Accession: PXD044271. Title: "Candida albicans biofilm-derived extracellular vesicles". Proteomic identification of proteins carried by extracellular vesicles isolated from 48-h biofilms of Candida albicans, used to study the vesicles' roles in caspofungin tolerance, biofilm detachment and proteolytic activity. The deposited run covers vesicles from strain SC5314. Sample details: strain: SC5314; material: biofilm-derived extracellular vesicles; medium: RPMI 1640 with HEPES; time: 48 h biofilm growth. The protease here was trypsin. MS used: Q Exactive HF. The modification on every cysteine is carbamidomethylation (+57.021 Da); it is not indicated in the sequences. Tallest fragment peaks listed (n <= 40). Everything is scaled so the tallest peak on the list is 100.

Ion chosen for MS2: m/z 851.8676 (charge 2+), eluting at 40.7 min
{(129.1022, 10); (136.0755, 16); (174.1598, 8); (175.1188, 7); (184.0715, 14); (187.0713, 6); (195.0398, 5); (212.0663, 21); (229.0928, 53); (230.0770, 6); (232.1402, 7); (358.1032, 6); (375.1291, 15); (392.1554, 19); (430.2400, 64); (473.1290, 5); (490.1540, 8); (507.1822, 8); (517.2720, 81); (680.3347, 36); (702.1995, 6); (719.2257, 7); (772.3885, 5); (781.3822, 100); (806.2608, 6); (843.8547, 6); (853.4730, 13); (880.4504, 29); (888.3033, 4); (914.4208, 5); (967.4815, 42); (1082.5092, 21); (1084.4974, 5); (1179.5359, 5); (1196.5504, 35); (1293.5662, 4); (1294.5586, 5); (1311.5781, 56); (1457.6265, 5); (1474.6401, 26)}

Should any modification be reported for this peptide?
No, none.

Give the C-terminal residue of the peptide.
Arginine (R)

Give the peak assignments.
y1 +R 175.12
y2 +G 232.14
y4 +PT 430.24
y5 +S 517.27
y6 +Y 680.33
y7 +T 781.38
y8 +V 880.45
y9 +S 967.48
y10 +D 1082.51
y11 +N 1196.55
y12 +D 1311.58
y13 +Y 1474.64
b2 +NN 229.09
b3 +Y 392.16
b4 +D 507.18
y11-NH3 1179.54
y12-H2O 1293.57
y12-NH3 1294.56
y13-NH3 1457.63
b2-NH3 212.07
b3-NH3 375.13
b4-NH3 490.15
b6-NH3 719.23
b7-NH3 806.26
internal DN 230.08
immonium Y 136.08

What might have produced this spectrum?
NNYDNDSVTYSPTGR, probability 0.99

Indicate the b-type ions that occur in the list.
b2, b3 and b4.

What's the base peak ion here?
m/z 781.3822 is labelled y7, which refers to the last 7 residues (TYSPTGR), charge 1+.

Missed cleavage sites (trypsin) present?
None were missed.